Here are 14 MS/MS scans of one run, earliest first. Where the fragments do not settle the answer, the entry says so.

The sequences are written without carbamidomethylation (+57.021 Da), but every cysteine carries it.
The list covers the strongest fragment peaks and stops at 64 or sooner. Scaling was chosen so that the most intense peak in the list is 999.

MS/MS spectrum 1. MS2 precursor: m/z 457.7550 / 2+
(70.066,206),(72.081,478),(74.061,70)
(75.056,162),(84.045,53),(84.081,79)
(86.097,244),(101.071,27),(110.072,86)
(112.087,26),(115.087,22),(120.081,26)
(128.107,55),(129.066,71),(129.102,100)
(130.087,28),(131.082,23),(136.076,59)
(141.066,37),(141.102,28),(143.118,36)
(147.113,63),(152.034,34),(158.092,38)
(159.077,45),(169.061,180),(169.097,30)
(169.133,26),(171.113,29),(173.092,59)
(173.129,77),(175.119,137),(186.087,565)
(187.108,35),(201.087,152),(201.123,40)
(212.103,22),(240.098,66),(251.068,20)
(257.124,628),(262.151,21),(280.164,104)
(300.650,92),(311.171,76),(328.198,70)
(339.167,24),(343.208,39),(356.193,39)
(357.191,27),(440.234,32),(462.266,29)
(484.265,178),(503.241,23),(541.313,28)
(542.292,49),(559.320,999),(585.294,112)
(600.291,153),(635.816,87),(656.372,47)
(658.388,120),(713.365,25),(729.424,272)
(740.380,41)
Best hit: NAALDAALR [very low, 25%]
Peak assignments: 86.097 [L/I immonium]; 112.087 [R-17 immonium]; 158.092 [a2]; 169.061 [b2-17]; 175.119 [y1]; 186.087 [b2]; 240.098 [b3-17]; 257.124 [b3]; 658.388 [y6]; 729.424 [y7]

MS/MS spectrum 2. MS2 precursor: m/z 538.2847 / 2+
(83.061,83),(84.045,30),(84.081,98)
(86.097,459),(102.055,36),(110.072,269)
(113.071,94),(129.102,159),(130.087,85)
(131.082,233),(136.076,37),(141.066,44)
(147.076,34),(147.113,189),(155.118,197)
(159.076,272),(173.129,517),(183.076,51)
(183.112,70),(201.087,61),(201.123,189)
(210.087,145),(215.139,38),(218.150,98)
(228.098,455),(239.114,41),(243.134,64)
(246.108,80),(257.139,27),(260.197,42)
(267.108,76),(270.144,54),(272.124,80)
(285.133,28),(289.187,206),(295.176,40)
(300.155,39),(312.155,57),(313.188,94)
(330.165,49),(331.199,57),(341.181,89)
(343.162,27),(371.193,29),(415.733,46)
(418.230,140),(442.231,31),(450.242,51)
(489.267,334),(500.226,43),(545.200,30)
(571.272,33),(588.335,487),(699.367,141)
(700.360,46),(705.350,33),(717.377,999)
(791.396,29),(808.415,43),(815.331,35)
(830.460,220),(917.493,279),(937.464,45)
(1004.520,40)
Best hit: unidentified

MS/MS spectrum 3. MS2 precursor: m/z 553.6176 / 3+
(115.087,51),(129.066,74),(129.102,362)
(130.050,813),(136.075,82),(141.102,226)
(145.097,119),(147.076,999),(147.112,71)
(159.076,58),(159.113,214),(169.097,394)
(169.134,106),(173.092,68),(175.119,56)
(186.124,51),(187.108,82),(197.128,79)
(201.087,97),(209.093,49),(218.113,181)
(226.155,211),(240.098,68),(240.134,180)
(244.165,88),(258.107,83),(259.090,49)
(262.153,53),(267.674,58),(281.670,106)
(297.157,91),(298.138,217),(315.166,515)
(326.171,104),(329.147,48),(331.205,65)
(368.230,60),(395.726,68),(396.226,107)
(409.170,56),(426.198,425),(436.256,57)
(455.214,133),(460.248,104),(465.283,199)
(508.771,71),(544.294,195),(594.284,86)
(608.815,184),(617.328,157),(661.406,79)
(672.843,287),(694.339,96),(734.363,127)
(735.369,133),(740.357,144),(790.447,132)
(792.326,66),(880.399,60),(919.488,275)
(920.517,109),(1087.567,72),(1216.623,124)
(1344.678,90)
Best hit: none found

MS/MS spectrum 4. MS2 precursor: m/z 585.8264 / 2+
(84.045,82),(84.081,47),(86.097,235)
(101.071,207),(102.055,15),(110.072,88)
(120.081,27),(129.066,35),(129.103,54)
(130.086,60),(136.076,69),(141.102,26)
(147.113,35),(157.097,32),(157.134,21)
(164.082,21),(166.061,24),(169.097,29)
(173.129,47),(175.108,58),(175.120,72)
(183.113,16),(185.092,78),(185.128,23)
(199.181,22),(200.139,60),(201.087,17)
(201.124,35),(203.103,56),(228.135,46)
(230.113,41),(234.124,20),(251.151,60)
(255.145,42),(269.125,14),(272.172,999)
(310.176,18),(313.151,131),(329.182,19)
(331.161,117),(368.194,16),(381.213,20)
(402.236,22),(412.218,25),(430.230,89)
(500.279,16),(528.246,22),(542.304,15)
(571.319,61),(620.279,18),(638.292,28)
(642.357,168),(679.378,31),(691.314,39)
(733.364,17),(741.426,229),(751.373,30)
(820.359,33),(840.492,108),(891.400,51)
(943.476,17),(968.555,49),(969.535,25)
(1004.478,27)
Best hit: unknown

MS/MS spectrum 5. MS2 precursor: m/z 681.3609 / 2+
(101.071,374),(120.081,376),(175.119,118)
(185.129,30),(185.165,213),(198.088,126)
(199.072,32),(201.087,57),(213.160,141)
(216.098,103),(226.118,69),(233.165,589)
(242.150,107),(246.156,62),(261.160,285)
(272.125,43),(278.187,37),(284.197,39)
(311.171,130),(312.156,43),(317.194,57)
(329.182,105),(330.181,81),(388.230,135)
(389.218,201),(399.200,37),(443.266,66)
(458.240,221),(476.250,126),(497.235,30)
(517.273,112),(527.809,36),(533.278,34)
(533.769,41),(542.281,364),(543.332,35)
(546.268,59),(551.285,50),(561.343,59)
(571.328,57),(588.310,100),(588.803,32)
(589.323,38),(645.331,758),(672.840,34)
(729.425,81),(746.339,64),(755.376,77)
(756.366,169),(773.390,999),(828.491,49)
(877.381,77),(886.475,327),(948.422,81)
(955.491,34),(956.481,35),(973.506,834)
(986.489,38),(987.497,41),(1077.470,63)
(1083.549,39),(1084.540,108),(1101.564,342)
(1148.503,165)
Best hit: not identified

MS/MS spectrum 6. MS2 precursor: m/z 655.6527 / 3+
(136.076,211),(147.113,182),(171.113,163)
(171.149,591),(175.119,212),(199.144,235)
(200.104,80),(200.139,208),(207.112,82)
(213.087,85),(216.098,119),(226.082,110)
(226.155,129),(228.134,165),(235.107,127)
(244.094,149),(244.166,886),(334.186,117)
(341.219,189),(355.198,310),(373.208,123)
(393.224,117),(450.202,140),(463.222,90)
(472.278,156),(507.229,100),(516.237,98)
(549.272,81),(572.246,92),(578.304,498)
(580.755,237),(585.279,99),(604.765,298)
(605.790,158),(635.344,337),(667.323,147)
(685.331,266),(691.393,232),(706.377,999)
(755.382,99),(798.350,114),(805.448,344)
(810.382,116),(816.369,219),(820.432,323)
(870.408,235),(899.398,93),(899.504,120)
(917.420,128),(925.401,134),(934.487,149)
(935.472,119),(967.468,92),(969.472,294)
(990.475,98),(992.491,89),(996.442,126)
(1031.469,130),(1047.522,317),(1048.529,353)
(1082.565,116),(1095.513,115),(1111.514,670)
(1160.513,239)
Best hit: unassigned

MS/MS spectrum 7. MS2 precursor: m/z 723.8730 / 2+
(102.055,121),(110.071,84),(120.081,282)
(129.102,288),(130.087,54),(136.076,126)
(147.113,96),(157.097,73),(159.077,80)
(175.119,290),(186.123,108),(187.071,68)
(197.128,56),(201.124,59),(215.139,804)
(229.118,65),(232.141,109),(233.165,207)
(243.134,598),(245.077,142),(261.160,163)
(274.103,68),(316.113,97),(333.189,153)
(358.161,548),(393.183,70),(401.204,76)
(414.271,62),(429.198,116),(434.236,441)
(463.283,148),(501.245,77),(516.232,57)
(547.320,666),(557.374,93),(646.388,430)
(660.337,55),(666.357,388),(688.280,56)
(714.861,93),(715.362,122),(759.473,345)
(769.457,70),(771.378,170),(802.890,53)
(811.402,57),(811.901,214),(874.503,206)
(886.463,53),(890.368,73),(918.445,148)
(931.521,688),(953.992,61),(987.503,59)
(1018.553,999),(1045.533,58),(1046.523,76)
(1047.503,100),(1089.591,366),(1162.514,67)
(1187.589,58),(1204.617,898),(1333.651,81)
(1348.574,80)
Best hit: no peptide assigned
Seems to contain ions of: VGEDEFGNVYYR [z=2] - 157.097 [b2]; 175.119 [y1]; 501.245 [y3]; 771.378 [y6]; 918.445 [y7]; 1162.514 [y9]; 1348.574 [y11]

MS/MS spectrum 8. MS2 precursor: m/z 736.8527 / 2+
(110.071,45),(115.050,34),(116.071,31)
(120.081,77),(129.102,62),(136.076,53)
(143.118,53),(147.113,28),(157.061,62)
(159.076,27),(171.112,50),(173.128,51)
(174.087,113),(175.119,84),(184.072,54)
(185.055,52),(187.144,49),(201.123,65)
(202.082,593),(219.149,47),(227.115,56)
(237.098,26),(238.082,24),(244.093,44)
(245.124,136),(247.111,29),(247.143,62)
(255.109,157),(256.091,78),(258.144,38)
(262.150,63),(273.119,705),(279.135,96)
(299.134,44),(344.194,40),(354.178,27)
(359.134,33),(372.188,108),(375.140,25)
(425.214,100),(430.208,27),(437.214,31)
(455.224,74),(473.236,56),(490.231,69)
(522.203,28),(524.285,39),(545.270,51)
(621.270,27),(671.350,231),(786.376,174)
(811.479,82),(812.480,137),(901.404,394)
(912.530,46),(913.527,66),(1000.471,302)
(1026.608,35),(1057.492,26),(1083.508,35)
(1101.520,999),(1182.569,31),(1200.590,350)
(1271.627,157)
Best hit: none found

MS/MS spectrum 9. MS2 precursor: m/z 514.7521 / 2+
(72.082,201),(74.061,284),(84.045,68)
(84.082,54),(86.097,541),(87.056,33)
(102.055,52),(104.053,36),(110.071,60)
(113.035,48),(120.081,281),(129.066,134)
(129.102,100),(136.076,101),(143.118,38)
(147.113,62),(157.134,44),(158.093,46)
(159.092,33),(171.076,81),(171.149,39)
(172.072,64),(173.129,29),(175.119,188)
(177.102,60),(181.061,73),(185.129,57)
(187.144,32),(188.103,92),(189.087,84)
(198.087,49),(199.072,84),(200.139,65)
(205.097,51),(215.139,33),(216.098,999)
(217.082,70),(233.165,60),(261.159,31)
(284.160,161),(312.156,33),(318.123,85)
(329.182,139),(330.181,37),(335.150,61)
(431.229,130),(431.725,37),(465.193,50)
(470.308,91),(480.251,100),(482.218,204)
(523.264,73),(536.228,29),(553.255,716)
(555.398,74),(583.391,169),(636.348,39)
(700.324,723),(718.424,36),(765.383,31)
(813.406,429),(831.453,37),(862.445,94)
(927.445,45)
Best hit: no confident match

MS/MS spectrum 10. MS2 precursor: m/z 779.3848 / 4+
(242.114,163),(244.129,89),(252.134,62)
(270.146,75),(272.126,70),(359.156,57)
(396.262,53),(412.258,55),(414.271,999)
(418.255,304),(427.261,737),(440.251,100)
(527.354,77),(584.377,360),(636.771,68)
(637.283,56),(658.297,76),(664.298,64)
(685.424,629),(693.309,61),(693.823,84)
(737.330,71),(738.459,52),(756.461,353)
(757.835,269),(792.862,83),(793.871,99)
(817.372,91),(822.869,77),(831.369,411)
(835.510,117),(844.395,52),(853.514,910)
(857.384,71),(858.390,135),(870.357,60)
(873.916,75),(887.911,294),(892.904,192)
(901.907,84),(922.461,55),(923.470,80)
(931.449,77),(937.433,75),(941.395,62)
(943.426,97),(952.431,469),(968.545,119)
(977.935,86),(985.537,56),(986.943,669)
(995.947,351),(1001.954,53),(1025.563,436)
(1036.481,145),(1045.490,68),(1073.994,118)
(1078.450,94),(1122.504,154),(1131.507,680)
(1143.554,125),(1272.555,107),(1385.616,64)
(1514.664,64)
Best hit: none found

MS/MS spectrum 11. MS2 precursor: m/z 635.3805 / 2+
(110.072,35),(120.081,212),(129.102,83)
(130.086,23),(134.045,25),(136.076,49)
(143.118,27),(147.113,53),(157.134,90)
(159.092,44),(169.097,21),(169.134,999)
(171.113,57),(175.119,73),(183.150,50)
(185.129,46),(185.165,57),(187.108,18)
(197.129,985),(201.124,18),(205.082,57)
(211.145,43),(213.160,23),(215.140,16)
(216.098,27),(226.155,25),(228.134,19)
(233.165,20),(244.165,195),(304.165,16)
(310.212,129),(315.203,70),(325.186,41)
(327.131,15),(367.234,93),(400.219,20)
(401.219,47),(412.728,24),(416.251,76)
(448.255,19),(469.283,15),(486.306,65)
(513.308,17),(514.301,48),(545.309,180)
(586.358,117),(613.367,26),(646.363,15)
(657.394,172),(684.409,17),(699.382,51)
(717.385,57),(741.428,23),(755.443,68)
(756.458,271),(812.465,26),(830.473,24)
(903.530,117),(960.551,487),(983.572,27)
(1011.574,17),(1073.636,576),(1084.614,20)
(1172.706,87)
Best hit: no confident match

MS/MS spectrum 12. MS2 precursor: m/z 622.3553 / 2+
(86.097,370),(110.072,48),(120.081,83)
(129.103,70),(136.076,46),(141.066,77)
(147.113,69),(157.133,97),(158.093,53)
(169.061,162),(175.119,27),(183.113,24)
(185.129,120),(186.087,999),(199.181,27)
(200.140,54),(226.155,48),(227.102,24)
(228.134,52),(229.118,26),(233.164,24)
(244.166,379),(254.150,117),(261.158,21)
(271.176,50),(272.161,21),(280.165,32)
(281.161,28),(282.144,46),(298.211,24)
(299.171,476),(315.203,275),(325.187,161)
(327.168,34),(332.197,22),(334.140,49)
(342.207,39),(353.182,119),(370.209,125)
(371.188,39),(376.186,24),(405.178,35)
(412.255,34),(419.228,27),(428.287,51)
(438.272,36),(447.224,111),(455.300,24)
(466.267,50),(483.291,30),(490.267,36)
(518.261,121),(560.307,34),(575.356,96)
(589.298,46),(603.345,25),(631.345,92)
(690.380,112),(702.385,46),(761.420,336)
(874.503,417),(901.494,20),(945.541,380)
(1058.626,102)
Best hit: not identified

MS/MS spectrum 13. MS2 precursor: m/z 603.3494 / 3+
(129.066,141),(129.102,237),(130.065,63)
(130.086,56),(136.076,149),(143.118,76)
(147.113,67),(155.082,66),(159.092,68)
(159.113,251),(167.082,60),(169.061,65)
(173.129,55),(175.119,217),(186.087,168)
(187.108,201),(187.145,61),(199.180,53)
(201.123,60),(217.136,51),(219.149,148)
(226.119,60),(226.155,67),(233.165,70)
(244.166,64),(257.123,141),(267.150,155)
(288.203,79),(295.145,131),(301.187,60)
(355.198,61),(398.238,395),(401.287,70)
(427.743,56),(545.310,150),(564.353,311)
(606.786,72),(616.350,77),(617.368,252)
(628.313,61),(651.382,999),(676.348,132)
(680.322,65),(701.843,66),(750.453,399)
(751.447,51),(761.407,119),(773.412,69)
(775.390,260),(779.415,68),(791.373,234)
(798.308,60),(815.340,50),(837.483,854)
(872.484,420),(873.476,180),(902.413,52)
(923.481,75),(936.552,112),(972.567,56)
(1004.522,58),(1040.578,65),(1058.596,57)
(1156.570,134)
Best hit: unassigned

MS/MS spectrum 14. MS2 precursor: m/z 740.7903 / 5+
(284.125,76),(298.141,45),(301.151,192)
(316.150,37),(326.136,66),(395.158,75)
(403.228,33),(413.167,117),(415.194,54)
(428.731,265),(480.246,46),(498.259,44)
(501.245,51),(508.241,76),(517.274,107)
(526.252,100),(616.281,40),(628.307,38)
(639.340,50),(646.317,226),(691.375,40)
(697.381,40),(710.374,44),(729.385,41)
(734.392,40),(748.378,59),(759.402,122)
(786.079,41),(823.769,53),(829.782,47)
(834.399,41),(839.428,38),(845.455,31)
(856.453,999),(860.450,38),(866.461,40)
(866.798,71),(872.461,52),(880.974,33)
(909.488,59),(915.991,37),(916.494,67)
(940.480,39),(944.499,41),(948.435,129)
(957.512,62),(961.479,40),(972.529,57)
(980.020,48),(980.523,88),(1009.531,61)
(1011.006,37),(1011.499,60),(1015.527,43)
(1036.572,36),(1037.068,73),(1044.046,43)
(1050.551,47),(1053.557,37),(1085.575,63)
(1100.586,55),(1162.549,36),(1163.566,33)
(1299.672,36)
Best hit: EVDSILAAFEGRPHIFNLGHGILQQTPIENVER [fairly high, 90%]
Peak assignments: 316.150 [a3]; 326.136 [b3-18]; 403.228 [y3]; 413.167 [b4-18]; 428.731 [y7(2+)]; 517.274 [y4]; 526.252 [b5-18]; 628.307 [y5-18]; 639.340 [b6-18]; 646.317 [y5]; 710.374 [b7-18]; 759.402 [y6]; 829.782 [b23(3+)]; 839.428 [y7-17]; 856.453 [y7]; 872.461 [b24(3+)]; 940.480 [y8-17]; 957.512 [y8]; 1085.575 [y9]; 1299.672 [b24-17(2+)]

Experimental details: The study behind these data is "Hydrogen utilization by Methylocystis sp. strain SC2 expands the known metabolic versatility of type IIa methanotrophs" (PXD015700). The sample under study is from Methylocystis hydrogenophila. Experimental condition: strain: SC2; material: cells. Enzymatic digestion was performed using trypsin. Run on Q Exactive.